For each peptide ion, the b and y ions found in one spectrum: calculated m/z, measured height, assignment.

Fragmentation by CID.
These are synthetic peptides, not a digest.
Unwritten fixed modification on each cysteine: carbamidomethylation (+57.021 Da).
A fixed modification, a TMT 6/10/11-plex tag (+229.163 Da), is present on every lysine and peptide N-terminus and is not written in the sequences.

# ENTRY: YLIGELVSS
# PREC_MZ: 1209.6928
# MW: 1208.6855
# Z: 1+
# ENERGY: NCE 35
m/e        Abund      ion
393.234    7          b1
506.318    17         b2
591.298    2          y6
619.402    22         b3
676.423    9          b4
805.466    55         b5
817.467    1          y8
918.550    79         b6
1017.618   100        b7
1104.650   43         b8
END

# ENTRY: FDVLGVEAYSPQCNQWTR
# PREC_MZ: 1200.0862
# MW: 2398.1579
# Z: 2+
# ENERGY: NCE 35
m/e        Abund      ion
377.239    2          b1
462.246    4          y3
492.266    85         b2
588.764    9          y9 2+
590.305    9          y4
591.334    34         b3
670.296    2          y10 2+
704.418    44         b4
705.815    7          y11 2+
761.440    57         b5
770.336    1          y12 2+
860.508    78         b6
864.378    9          y6
954.457    2          y16 2+
989.551    81         b7
992.437    6          y7
1011.971   11         y17 2+
1060.588   76         b8
1089.489   100        y8
1176.521   74         y9
1223.651   43         b9
1310.683   63         b10
1339.585   44         y10
1410.622   62         y11
1535.794   3          b12
1539.665   78         y12
1638.733   12         y13
1695.825   65         b13
1808.839   29         y15
1809.868   19         b14
1907.907   41         y16
1937.927   4          b15
END

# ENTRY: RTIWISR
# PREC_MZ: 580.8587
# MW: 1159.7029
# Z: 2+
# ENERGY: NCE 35
m/e        Abund      ion
175.119    34         y1
262.151    7          y2
375.235    10         y3
386.271    41         b1
393.745    32         b4 2+
450.287    29         b5 2+
487.319    10         b2
493.803    73         b6 2+
561.314    49         y4
600.403    12         b3
674.398    34         y5
775.446    100        y6
786.482    15         b4
899.566    24         b5
986.598    80         b6
END

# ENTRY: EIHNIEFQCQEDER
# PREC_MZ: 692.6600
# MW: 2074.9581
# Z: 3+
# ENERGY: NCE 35
m/e        Abund      ion
304.162    35         y2
305.182    31         b3 2+
359.213    15         b1
362.203    90         b4 2+
419.188    41         y3
472.297    23         b2
482.693    6          y7 2+
483.266    69         b6 2+
548.231    21         y4
556.801    38         b7 2+
609.356    40         b3
620.749    49         y9 2+
676.290    19         y5
677.291    13         y10 2+
700.845    4          b9 2+
723.399    13         b4
734.312    2          y11 2+
764.874    13         b10 2+
802.842    4          y12 2+
829.396    16         b11 2+
836.483    71         b5
859.384    6          y13 2+
886.909    100        b12 2+
951.430    15         b13 2+
964.379    31         y7
965.525    28         b6
1111.447   47         y8
1112.594   31         b7
1240.490   37         y9
1353.574   5          y10
1467.617   1          y11
END

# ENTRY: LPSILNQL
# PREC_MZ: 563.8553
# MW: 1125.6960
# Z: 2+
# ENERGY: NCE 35
m/e        Abund      ion
260.160    11         y2
343.254    35         b1
374.203    24         y3
487.287    20         y4
527.339    11         b3
600.372    7          y5
640.423    85         b4
753.507    100        b5
784.456    22         y7
867.550    39         b6
995.609    2          b7
END

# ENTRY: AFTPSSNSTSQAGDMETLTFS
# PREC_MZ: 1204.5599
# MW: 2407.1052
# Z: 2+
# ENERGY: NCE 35
m/e        Abund      ion
448.276    29         b2
549.323    100        b3
568.298    10         y5
697.340    10         y6
733.408    14         b5
820.440    19         b6
828.381    5          y7
934.483    29         b7
1000.429   24         y9
1021.515   24         b8
1071.466   33         y10
1122.563   62         b9
1209.595   14         b10
1286.557   19         y12
1337.653   67         b11
1387.605   10         y13
1408.691   67         b12
1465.712   14         b13
1474.637   5          y14
1580.739   24         b14
1711.780   24         b15
1840.822   24         b16
1859.796   24         y18
1941.870   10         b17
1960.844   5          y19
END

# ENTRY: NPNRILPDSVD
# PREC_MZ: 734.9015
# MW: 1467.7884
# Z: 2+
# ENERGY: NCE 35
m/e        Abund      ion
344.213    9          b1
412.751    2          b5 2+
469.293    5          b6 2+
517.819    2          b7 2+
532.225    8          y5
555.309    1          b3
575.333    100        b8 2+
618.849    28         b9 2+
645.309    4          y6
668.383    28         b10 2+
711.410    3          b4
824.494    2          b5
937.578    14         b6
1125.590   10         y10
1236.690   1          b9
END